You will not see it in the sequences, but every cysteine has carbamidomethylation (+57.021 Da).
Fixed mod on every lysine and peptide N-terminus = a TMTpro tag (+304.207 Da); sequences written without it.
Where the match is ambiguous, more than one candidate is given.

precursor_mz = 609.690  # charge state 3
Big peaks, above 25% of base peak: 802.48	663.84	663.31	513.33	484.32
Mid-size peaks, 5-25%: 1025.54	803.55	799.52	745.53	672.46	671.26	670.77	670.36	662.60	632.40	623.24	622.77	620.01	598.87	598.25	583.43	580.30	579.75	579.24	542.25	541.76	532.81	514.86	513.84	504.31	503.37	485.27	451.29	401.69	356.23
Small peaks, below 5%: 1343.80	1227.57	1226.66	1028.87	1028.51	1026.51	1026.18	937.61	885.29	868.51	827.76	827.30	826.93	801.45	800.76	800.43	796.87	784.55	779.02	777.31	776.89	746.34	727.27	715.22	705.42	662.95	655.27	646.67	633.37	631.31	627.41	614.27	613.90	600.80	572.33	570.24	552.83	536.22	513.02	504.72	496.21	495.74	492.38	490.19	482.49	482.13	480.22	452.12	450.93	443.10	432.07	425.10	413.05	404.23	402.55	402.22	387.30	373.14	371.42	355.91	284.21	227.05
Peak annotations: {"484.32": "y4", "583.43": "y5", "670.36": "y6", "799.52": "y7", "1025.54": "y9", "513.33": "y9^2", "541.76": "y10^2", "598.25": "y11^2", "662.95": "y12^2", "503.37": "b2", "632.40": "b3", "745.53": "b4", "802.48": "b5", "401.69": "b5^2", "514.86": "b7^2", "579.24": "b8^2", "622.77": "b9^2", "672.46": "b10^2", "826.93": "b13^2", "504.31": "y9-H2O^2", "532.81": "y10-H2O^2", "784.55": "b5-H2O", "1226.66": "b9-H2O", "613.90": "b9-H2O^2", "663.84": "b10-H2O^2", "485.27": "y4+i", "633.37": "b3+i", "746.34": "b4+i", "800.43": "y7+i", "803.55": "b5+i", "1227.57": "b9-H2O+i"}
Match: VVELGPEESVPVLR
Est. probability: 0.99
Mods: only the fixed ones
Monoisotopic mass: 1826.0474 Da
Intensity explained: 64%
Cleavages seen: 9 of 13
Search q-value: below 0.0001
Protein: Nitroreductase family deazaflavin-dependent oxidoreductase (KY5_7323, A0A291QKW9)
Location: 92-105
Taxon: Streptomyces formicae
Measured neutral mass: 1826.048 Da
Order not shown by the fragments: V1-V2, P6-E7, P11-L13

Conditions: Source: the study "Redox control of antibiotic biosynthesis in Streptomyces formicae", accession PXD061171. Origin (species): Streptomyces formicae. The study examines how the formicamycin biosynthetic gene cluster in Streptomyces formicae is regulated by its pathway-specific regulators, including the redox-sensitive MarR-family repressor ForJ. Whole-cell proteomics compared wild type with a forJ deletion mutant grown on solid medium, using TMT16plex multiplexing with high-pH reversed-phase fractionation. Sample conditions: material: whole-cell biomass; medium: SFM agar; time: 5 days growth. Enzymatic digestion was performed using trypsin. Instrument used: Orbitrap Eclipse. Fragmentation used: CID. Fragments were measured at unit resolution, so match them within 0.5 m/z.